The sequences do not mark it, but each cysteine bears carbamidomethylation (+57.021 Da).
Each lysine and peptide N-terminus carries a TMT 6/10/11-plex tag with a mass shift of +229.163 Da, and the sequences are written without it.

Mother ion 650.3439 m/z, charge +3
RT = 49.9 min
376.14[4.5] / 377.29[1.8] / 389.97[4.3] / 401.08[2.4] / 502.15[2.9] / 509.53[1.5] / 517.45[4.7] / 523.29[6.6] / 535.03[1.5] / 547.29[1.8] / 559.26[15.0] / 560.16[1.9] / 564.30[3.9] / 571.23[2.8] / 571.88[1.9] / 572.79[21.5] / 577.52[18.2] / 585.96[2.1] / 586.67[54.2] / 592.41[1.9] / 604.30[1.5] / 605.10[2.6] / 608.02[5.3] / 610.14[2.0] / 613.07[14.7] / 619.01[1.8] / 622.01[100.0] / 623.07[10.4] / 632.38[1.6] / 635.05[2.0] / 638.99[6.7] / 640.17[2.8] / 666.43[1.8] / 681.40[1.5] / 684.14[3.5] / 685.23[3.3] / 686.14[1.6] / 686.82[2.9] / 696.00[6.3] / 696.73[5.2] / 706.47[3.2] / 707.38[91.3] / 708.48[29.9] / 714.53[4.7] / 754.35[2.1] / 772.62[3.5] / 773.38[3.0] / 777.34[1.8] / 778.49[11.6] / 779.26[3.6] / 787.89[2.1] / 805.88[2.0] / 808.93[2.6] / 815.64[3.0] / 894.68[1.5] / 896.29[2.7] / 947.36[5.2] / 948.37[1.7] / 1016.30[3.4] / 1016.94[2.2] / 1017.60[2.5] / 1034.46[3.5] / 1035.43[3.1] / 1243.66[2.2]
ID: DVN[+0.9840]GSPFSHAPSFK (0.95)
Mods: deamidation on N3; Formula: C83[13C]8H135N19[15N]2O26; Calculated mass: 1948.0096 Da; Precursor mass error: +0.1 ppm; Bonds covered: 7 of 13; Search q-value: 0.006; Protein match: F-box only protein 30 (Fbxo30, Q8BJL1); Residues: 379-392; Residues the ladder does not order: D1-N3, G4-F7, P11-S12
Peak labels: 376.14 y1, 523.29 y2, 559.26 b3, 560.16 b3 13C, 577.52 b9-H2O 2+, 586.67 b9 2+, 613.07 b10-H2O 2+ or b10-NH3 2+, 622.01 b10 2+, 696.00 y11 2+, 707.38 y4, 708.48 y4 13C, 778.49 y5, 947.36 b7, 948.37 b7 13C, 1034.46 b8

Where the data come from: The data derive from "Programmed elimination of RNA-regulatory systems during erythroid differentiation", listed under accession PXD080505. The study covers Homo sapiens and Mus musculus. The sample: material: sorted blood reticulocytes; method: TMT multiplexed, SPS-MS3 with FAIMS; fraction: BPRP fraction 06. Enzymatic digestion was performed using trypsin. Fragmentation | CID. Fragment masses are of low resolution, good to about 0.5 m/z.